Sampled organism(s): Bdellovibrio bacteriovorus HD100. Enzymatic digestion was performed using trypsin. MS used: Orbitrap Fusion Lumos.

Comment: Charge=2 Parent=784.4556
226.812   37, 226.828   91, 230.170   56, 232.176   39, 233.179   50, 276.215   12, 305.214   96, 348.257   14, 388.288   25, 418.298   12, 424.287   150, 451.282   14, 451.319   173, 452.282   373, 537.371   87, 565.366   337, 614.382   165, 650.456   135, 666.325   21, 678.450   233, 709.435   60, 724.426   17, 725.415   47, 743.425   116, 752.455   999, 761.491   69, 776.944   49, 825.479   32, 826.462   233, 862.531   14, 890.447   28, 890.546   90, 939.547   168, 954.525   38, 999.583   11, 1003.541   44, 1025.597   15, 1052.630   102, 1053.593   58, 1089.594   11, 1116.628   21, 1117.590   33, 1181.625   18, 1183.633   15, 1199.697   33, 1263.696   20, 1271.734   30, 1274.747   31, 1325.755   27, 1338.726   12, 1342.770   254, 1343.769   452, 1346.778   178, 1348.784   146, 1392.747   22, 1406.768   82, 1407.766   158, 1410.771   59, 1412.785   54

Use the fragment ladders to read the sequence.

Given a precursor m/z of 784.4556 and a charge of 2+, the neutral mass equals 1566.897 Da.

Reading from the C-terminal end, the y series starts at water plus a proton (19.018):
y1 451.319: +432.301 = K(+304.21)
y2 614.382: +163.063 = Y
y3 743.425: +129.043 = E
y5 1003.541: +260.116 = a gap, perhaps L/I + M(+15.99), or P + Y
y6 1116.628: +113.087 = L/I
From: last y ion; to: whole peptide (MH+); difference: 451.28 = F with the terminal +304.21

b ions: N-terminus first, starting mass one proton (1.007):
b1 452.282: +451.275 = F with the terminal +304.21
b2 565.366: +113.084 = L/I
b3 678.450: +113.084 = L/I
b4 825.479: +147.029 = M(+15.99)
b5 954.525: +129.046 = E
b6 1117.590: +163.065 = Y
From the end of the b ladder to the whole peptide (MH+, less water): 432.30 = K(+304.21)

Matched to [TMTpro]-FIIM[Oxidation]EYK[TMTpro], 1566.898 Da calc. The ladders do not distinguish L from I.

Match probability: 99%
Matched peaks: 305.214 -> tag ion | 424.287 -> a1 | 451.319 -> y1 | 452.282 -> b1 | 537.371 -> a2 | 565.366 -> b2 | 614.382 -> y2 | 650.456 -> a3 | 678.450 -> b3 | 725.415 -> y3-H2O | 743.425 -> y3 | 752.455 -> prec-CH4SO++ | 761.491 -> b4-CH4SO | 825.479 -> b4 | 826.462 -> y4-CH4SO | 939.547 -> y5-CH4SO | 954.525 -> b5 | 1003.541 -> y5 | 1052.630 -> y6-CH4SO | 1053.593 -> b6-CH4SO | 1089.594 -> a6 | 1116.628 -> y6 | 1117.590 -> b6